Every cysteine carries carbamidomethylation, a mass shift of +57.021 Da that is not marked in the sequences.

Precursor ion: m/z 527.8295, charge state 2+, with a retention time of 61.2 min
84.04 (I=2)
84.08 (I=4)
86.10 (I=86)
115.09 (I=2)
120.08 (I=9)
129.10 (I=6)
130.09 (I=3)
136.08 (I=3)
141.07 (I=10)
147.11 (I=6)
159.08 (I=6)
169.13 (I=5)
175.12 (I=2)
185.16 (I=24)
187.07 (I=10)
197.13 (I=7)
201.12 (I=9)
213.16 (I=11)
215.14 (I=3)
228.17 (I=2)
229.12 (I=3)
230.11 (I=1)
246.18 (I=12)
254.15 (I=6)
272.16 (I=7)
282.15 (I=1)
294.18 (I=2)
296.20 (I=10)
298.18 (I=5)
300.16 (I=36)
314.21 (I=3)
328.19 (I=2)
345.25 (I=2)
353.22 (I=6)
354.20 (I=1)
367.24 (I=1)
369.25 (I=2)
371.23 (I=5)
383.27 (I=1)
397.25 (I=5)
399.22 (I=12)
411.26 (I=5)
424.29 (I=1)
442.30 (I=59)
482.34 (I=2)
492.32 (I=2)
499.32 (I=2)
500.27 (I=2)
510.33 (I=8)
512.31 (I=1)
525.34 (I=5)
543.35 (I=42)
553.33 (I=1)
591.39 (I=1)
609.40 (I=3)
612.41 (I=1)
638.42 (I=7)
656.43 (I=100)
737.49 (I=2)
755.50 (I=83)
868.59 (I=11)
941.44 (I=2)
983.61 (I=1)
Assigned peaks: y1 +K 147.11; y2 +V 246.18; y3 +V 345.25; y4 +P 442.30; y5 +T 543.35; y6 +I 656.43; y7 +V 755.50; y8 +I 868.59; y9 +D 983.61; b2 +AD 187.07; b3 +I 300.16; b4 +V 399.22; b5 +I 512.31; y1-H2O 129.10; y1-NH3 130.09; y2-H2O 228.17; y4-H2O 424.29; y5-H2O 525.34; y6-H2O 638.42; y7-H2O 737.49; y7-H2O 2+ 369.25; b3-H2O 282.15; a2 159.08; a3 272.16; a4 371.23; PV-CO internal 169.13; IV-CO internal 185.16; PV internal 197.13; DI-CO internal 201.12; IV internal 213.16; IT internal 215.14; DI internal 229.12; PVV internal 296.20; TPV internal 298.18; VIT internal 314.21; DIV internal 328.19; TPVV internal 397.25; VITP internal 411.26; K-NH3 immonium 84.08; L/I immonium 86.10
Proposed peptide: ADIVITPVVK, confident, 99%
PTMs: none
Molecular formula: C49H87N11O14
Calculated monoisotopic mass: 1053.6434 Da
Mass error: +1.0 ppm
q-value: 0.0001
Protein match: Metallo-beta-lactamase domain-containing protein (KIW84_022515, A0A9D4YF41)
Protein's organism: Pisum sativum

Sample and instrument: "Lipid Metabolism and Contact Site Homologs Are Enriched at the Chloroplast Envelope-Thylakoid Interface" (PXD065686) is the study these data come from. Organism: Lathyrus oleraceus. The sample: material: chloroplast membrane fraction; extract: sucrose gradient membrane fraction, in-gel tryptic digest. Proteolytic enzyme: trypsin. Data were collected on Orbitrap Eclipse.